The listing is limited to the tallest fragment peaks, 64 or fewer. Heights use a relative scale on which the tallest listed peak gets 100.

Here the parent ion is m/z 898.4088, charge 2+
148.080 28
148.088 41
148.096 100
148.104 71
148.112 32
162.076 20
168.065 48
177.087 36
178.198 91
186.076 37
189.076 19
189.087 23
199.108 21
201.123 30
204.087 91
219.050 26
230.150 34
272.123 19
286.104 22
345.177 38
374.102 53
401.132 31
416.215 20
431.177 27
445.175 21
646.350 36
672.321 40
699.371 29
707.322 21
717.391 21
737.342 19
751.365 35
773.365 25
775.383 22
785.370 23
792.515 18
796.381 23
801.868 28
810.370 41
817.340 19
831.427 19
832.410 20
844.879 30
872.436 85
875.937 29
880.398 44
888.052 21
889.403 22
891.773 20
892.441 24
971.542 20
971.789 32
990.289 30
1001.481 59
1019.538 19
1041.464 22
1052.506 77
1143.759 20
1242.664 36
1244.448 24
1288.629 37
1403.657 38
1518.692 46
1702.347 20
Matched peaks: b8 = 872.44 | b9 = 1001.48 | b14 = 1518.69 | b15 2+ = 810.37 | b6 = 672.32 | b3 = 345.18 | b13 = 1403.66 | b12 = 1288.63 | y2 = 177.09 | b2 = 230.15 | b16-H2O 2+ = 844.88 | int. TVDD = 431.18 | b7 = 773.37 | precursor-H2O 2+ = 889.40
Call: TKDPETTVESTVDDTSA
Posterior probability: 0.99
Monoisotopic mass: 1794.8007 Da
Mass error: +1.3 ppm
Cleavages seen: 10 of 16
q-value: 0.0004
Protein's organism: Physcomitrium patens
Observed mass: 1794.803 Da
Order not shown by the fragments: T1-K2, P4-T6, S10-V12, S16-A17

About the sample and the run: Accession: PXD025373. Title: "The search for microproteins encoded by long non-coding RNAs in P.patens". Sample: Physcomitrium patens. Endogenous peptide extraction as described previously; LC-MS/MS on a Q Exactive HF. Experimental condition: material: gametophore; extract: endogenous peptides. The peptides were analyzed without enzymatic digestion. Run on Q Exactive HF, fragmented with HCD.